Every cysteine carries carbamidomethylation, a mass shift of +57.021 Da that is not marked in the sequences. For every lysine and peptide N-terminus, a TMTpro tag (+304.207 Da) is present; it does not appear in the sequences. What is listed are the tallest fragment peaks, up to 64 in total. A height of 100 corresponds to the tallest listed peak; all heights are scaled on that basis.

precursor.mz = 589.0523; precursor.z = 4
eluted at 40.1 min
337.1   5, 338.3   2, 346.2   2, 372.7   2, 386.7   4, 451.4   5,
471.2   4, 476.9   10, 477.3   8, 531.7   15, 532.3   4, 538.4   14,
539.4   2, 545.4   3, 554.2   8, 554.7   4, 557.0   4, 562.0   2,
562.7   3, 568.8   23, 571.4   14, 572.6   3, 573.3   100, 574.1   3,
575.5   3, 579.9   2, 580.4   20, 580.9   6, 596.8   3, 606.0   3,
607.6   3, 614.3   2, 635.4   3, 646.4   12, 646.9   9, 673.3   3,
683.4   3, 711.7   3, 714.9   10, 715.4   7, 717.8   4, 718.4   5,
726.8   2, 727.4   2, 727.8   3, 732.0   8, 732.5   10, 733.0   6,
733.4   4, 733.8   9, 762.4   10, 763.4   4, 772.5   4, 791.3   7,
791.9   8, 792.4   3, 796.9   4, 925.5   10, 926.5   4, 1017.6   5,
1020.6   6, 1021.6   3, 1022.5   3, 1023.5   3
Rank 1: NANSAYHDSVAM[+15.9949]PHSK
Match probability: 99%
Precursor mass error: +1.0 ppm | Intensity explained: 23% | From protein: Small ribosomal subunit protein uS8 (rpsH, A0A291QE98) | Precursor neutral mass: 2352.180 Da | Residues whose order the peaks leave open: N1-A5, D8-M12, P13-H14
Ion assignments: 451.4 (y1), 477.3 (y10+++), 531.7 (y11+++ or b7++), 538.4 (y2), 539.4 (y2 M+1), 646.4 (y9++), 714.9 (y10++), 762.4 (b5), 763.4 (b5 M+1), 772.5 (y4), 791.9 (b12++), 925.5 (b6), 926.5 (b6 M+1)

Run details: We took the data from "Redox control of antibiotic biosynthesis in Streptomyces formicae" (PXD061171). Source organism: Streptomyces formicae. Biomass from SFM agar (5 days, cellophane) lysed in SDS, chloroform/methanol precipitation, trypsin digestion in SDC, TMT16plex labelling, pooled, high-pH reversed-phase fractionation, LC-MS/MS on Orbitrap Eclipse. Recorded for this sample: material: whole-cell biomass; medium: SFM agar; time: 5 days growth. enzyme=trypsin. Instrument and fragmentation method: Orbitrap Eclipse, CID. Expect fragment mass errors of up to 0.5 m/z.